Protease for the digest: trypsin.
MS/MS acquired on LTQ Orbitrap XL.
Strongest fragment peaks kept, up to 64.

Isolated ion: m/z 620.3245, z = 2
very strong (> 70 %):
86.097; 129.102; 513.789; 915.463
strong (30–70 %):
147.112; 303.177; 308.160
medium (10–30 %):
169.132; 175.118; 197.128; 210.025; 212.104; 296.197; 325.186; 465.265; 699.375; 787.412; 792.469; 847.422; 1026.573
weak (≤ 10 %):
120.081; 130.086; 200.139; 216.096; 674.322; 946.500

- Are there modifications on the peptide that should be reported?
  Negative.

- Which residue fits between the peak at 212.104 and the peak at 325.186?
  The gap comes to 113.082. The residue that fits is leucine or isoleucine (L/I), residue mass 113.084.

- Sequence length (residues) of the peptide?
  11 residues long.

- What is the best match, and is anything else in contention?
  NPIGALQQDQR
Match confidence: almost certain, 99%
Other candidates: none

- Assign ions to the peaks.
  y1 +R (175.118); y2 +Q (303.177); y5 +QQD (674.322); y6 +L (787.412); y8 +GA (915.463); b2 +NP (212.104); b3 +I (325.186); b3-NH3 (308.160); imm L/I (86.097)